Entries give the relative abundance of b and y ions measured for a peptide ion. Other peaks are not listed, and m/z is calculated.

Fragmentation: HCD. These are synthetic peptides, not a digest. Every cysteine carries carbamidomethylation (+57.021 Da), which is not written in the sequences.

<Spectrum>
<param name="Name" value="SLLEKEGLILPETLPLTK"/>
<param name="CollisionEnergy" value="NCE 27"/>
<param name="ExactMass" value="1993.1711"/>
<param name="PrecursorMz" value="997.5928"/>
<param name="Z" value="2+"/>
<mz_values>898.524 458.297 1011.608 1096.661 983.577 1124.693 700.388 1294.798 870.493 1423.841 443.250 776.471 314.207 1536.888 201.123 757.409 248.160 897.535 840.993 672.429 1237.777 147.113 1551.936 801.472 361.245 712.424 1322.757 1747.025 924.540 954.077 1680.978</mz_values>
<intensity_values>1.000 0.970 0.680 0.480 0.450 0.390 0.360 0.330 0.310 0.280 0.230 0.190 0.170 0.160 0.150 0.140 0.130 0.130 0.120 0.100 0.070 0.050 0.050 0.030 0.020 0.020 0.020 0.020 0.010 0.010 0.010</intensity_values>
<label>"y8" "y4" "y9" "b10" "b9" "y10" "b6" "y12" "b8" "y13" "b4" "y14^2+" "b3" "b14" "b2" "b7" "y2" "y16^2+" "y15^2+" "y6" "y11" "y1" "y14" "y7" "y3" "y13^2+" "b12" "b16" "b17^2+" "y17^2+" "y15"</label>
</Spectrum>

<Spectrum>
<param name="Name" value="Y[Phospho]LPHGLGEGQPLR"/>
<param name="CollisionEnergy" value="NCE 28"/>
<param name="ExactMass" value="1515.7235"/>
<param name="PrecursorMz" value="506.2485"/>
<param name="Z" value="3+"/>
<mz_values>385.256 570.336 947.402 818.360 193.132 761.338 175.119 580.812 1004.424 513.314 756.400 532.286 288.203 926.505 357.121 1132.482 699.378 474.205 502.716</mz_values>
<intensity_values>1.000 0.280 0.180 0.170 0.150 0.150 0.140 0.130 0.100 0.090 0.090 0.070 0.060 0.060 0.050 0.050 0.040 0.030 0.030</intensity_values>
<label>"y3" "y5" "b8" "b7" "y3^2+" "b6" "y1" "y11^2+" "b9" "y4" "y7" "y10^2+" "y2" "y9" "b2" "b10" "y6" "b8^2+" "b9^2+"</label>
</Spectrum>

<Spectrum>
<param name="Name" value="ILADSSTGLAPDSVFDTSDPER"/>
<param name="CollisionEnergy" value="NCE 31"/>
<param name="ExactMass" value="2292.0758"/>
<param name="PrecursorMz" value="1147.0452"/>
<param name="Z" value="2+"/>
<mz_values>1364.596 401.214 1435.634 704.321 1152.517 966.416 1605.739 227.175 745.373 175.119 1548.718 819.348 858.457 1706.787 413.239 516.241 929.494 1267.544 1793.819 298.213 500.271 603.273 1065.485 682.802</mz_values>
<intensity_values>1.000 0.790 0.400 0.250 0.200 0.160 0.140 0.120 0.110 0.090 0.080 0.070 0.060 0.060 0.040 0.040 0.040 0.040 0.040 0.030 0.030 0.030 0.030 0.020</intensity_values>
<label>"y12" "y3" "y13" "y6" "y10" "y8" "y15" "b2" "b8" "y1" "y14" "y7" "b9" "y16" "b4" "y4" "b10" "y11" "y17" "b3" "b5" "y5" "y9" "y12^2+"</label>
</Spectrum>

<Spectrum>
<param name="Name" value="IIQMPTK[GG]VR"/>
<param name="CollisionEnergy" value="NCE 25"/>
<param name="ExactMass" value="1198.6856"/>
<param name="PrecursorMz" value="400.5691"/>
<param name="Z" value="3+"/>
<mz_values>714.426 357.716 516.325 355.234 227.175 845.466 175.119 617.373 274.187 423.237 487.266 309.190</mz_values>
<intensity_values>1.000 0.670 0.310 0.280 0.220 0.220 0.200 0.200 0.170 0.130 0.100 0.030</intensity_values>
<label>"y5" "y5^2+" "y3" "b3" "b2" "y6" "y1" "y4" "y2" "y6^2+" "y7^2+" "y4^2+"</label>
</Spectrum>

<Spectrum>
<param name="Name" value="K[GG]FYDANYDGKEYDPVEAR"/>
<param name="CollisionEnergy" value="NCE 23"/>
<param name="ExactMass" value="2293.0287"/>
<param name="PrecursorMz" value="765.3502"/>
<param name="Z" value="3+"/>
<mz_values>952.919 571.320 862.365 582.288 871.387 390.214 813.873 978.453 1026.453 723.320 849.410 553.277 246.156 686.347 1131.474 778.355 804.852 853.384 1024.947 639.802 668.304 721.333 739.341 1016.447 553.777 658.799 960.426 1188.496 175.119 286.164 375.199 1163.569 1278.596</mz_values>
<intensity_values>1.000 0.590 0.440 0.280 0.270 0.260 0.220 0.200 0.190 0.170 0.170 0.150 0.130 0.110 0.110 0.090 0.090 0.080 0.080 0.070 0.070 0.070 0.060 0.050 0.030 0.030 0.030 0.030 0.020 0.020 0.020 0.020 0.020</intensity_values>
<label>"y16^2+" "y5" "b13^2+" "y10^2+" "y15^2+" "b2" "y14^2+" "y8" "y17^2+" "b11^2+" "y7" "b3" "y2" "y6" "b8" "y13^2+" "b12^2+" "b6" "b16^2+" "y11^2+" "b4" "y12^2+" "b5" "b7" "y9^2+" "b10^2+" "b15^2+" "b9" "y1" "y5^2+" "y3" "y10" "y11"</label>
</Spectrum>

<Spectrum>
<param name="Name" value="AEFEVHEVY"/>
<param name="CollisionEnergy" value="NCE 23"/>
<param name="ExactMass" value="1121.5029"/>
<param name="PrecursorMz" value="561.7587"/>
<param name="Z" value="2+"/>
<mz_values>182.081 922.430 941.436 201.087 461.719 775.362 842.368 471.222 646.320 421.688 547.251 348.155 477.198 281.150 526.240 1051.473 576.266</mz_values>
<intensity_values>1.000 0.860 0.620 0.580 0.330 0.190 0.160 0.120 0.110 0.100 0.090 0.070 0.050 0.030 0.030 0.030 0.020</intensity_values>
<label>"y1" "y7" "b8" "b2" "y7^2+" "y6" "b7" "b8^2+" "y5" "b7^2+" "y4" "b3" "b4" "y2" "y8^2+" "y8" "b5"</label>
</Spectrum>

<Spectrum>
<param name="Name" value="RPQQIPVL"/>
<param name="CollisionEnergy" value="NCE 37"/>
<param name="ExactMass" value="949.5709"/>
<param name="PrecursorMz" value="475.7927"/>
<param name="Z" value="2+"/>
<mz_values>510.278 623.362 132.102 255.643 254.161 382.220 819.484 328.223 231.170 312.185 360.711 720.415</mz_values>
<intensity_values>1.000 0.920 0.210 0.210 0.190 0.150 0.130 0.120 0.060 0.040 0.020 0.020</intensity_values>
<label>"b4" "b5" "y1" "b4^2+" "b2" "b3" "b7" "y3" "y2" "b5^2+" "b6^2+" "b6"</label>
</Spectrum>

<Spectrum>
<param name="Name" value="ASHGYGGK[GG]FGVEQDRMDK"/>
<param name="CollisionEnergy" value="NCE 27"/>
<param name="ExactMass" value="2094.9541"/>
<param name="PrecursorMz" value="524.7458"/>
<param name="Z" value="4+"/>
<mz_values>612.788 539.253 510.743 436.704 510.238 489.573 516.220 630.263 461.208 646.636 921.409 147.113 600.949 664.308 159.076 296.135 396.687 508.581 549.281 573.242 733.856 872.401 353.157 408.861 527.588 588.283 762.367 790.878 792.367 275.144 478.225 538.749 581.942 650.623 774.347</mz_values>
<intensity_values>1.000 0.750 0.570 0.220 0.110 0.100 0.100 0.100 0.080 0.080 0.080 0.060 0.060 0.050 0.040 0.040 0.040 0.040 0.040 0.040 0.040 0.040 0.030 0.030 0.030 0.030 0.030 0.030 0.030 0.020 0.020 0.020 0.020 0.020 0.020</intensity_values>
<label>"y10^2+" "y9^2+" "y8^2+" "b8^2+" "b9^2+" "y11^3+" "b5" "b7" "y7^2+" "y16^3+" "y7" "y1" "y15^3+" "y5" "b2" "b3" "y6^2+" "y12^3+" "y4" "b6" "y11^2+" "b8" "b4" "y10^3+" "y13^3+" "b11^2+" "y12^2+" "y13^2+" "y6" "y4^2+" "b13^3+" "b10^2+" "y14^3+" "b17^3+" "b14^2+"</label>
</Spectrum>

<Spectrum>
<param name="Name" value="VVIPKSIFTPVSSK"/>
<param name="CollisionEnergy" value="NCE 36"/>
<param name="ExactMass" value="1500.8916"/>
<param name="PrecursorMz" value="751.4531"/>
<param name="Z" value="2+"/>
<mz_values>199.144 517.298 965.530 1190.678 321.177 147.113 618.346 765.414 595.843 234.145 878.498 1093.625 547.316 312.228</mz_values>
<intensity_values>1.000 0.720 0.505 0.355 0.333 0.280 0.247 0.247 0.161 0.151 0.129 0.097 0.075 0.032</intensity_values>
<label>"b2" "y5" "y9" "y11" "y3" "y1" "y6" "y7" "y11^2+" "y2" "y8" "y10" "y10^2+" "b3"</label>
</Spectrum>